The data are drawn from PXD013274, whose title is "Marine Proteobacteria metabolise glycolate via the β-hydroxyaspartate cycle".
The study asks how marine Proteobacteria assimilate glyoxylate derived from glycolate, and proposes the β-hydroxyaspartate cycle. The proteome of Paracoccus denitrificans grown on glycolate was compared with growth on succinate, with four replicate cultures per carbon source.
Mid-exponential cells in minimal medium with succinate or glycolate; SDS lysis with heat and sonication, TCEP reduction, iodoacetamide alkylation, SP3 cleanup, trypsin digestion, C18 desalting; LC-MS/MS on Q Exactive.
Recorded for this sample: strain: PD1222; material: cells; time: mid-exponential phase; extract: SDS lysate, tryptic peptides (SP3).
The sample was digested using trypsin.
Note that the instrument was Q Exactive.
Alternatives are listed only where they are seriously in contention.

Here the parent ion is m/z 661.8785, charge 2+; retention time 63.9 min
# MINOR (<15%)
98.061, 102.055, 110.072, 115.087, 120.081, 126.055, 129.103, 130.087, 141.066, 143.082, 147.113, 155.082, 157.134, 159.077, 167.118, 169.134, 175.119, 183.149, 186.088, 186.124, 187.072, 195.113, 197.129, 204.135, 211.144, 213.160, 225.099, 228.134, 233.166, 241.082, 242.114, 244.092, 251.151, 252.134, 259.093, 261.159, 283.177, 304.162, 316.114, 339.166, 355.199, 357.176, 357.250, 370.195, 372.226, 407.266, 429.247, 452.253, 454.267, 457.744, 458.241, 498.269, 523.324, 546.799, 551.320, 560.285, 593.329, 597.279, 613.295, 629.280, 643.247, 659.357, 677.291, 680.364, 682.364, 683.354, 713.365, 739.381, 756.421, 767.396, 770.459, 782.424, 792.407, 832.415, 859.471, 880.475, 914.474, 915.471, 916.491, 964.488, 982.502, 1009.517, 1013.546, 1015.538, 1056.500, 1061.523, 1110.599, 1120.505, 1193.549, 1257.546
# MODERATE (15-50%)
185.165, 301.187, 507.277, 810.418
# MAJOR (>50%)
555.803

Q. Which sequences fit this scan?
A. VIPPGSLVMGAPGK, 0.99

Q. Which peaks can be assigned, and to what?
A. 555.803 -> y(12)++, 301.187 -> y(3), 507.277 -> y(11)++, 185.165 -> a(2), 1013.546 -> y(11), 1110.599 -> y(12), 147.113 -> y(1), 213.160 -> b(2), 129.103 -> y(1)-H2O, 560.285 -> y(6), 916.491 -> y(10), 204.135 -> y(2), 551.320 -> b(6), 283.177 -> y(3)-H2O, 429.247 -> y(5), 130.087 -> y(1)-NH3, 183.149 -> internal-IP-CO, 659.357 -> y(7), 155.082 -> internal-PG, 211.144 -> internal-IP, 452.253 -> internal-PPGSL, 546.799 -> y(12)-H2O++, 355.199 -> y(4)-NH3, 339.166 -> internal-PPGS, 498.269 -> y(11)-H2O++, 454.267 -> internal-PGSLV, 372.226 -> y(4), 242.114 -> internal-PGS, 195.113 -> internal-PP, 252.134 -> internal-PPG, 186.124 -> y(2)-H2O, 167.118 -> internal-PP-CO, 523.324 -> a(6), 407.266 -> b(4), 859.471 -> y(9)
Probably co-isolated: GEEELSSADFLK, 2+, precursor 662.82. Ions: 187.072 -> b(2), 316.114 -> b(3), 593.329 -> y(5), 680.364 -> y(6), 767.396 -> y(7), 880.475 -> y(8), 1009.517 -> y(9)